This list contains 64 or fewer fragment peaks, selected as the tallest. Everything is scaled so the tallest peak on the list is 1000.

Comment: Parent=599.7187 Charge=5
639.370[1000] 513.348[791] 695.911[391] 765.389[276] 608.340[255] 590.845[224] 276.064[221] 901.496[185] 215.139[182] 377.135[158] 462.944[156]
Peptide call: DGSASGTTLLEALDC(cam)ILPPTRPTDKPLR
ID confidence: 60%
Other possibilities: none in contention
Explained peaks: 513.348 -> y4+ | 590.845 -> y10++ | 639.370 -> y11++ | 695.911 -> y12++ | 215.139 -> int TL | 276.064 -> int DC(cam)

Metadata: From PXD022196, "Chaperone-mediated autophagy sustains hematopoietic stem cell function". Sample: Mus musculus. The study asks how chaperone-mediated autophagy (CMA) supports hematopoietic stem cell function, protein quality control and fatty acid metabolism upon stimulation and with age. Sorted mouse LSK cells were profiled by gel-based proteomics, where each gel band is a separate run. Sorted LSK cells (500,000) were lysed in RIPA buffer and separated by SDS-PAGE (GeLC-MS). Gel bands were reduced, alkylated and trypsin digested, then analysed by nano-UHPLC-MS/MS on a Q Exactive HF in positive ion mode. Recorded for this sample: material: LSK cells (Lin- Sca-1+ c-Kit+ hematopoietic stem and progenitor cells); method: GeLC-MS/MS, Q Exactive HF, positive ion mode; fraction: gel band 04. The proteins were cleaved with trypsin.